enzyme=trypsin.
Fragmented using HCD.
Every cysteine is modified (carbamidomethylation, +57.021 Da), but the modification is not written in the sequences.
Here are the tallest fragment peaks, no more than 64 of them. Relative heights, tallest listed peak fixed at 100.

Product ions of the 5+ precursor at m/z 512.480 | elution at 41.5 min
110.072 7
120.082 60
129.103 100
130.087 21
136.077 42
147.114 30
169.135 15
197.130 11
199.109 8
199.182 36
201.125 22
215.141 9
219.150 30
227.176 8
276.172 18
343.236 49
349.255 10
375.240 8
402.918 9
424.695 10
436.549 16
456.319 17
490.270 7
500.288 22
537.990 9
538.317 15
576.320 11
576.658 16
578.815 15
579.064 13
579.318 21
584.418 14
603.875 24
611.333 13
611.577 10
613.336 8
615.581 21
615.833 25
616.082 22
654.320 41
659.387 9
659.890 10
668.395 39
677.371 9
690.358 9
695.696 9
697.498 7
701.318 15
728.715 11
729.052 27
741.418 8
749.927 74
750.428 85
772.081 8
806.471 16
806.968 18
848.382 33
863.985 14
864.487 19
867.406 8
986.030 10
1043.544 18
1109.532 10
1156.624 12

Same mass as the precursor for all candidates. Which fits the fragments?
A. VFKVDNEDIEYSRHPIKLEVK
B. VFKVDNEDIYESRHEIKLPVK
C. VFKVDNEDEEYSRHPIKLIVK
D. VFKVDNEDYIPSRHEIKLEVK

Which one? B, VFKVDNEDIYESRHEIKLPVK.

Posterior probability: 99%
Fragment assignments:
* 110.072 = H immonium
* 120.082 = F immonium
* 129.103 = y1-H2O
* 130.087 = y1-NH3
* 136.077 = Y immonium
* 147.114 = y1
* 169.135 = internal-PV-CO
* 197.130 = internal-PV
* 219.150 = a2
* 276.172 = internal-FK
* 343.236 = y3
* 349.255 = y6++
* 375.240 = b3
* 402.918 = y10+++
* 456.319 = y4
* 490.270 = internal-FKVD
* 500.288 = y12+++
* 576.320 = y14+++
* 576.658 = y14+++ isotope
* 584.418 = y5
* 603.875 = y10++
* 659.387 = y11-H2O++
* 659.890 = y11-H2O++ isotope
* 668.395 = y11++
* 695.696 = y17+++
* 697.498 = y6
* 728.715 = y18+++
* 729.052 = y18+++ isotope
* 741.418 = y12-NH3++
* 749.927 = y12++
* 750.428 = y12++ isotope
* 806.471 = y13++
* 806.968 = y13++ isotope
* 863.985 = y14++
* 864.487 = y14++ isotope
* 1156.624 = y19++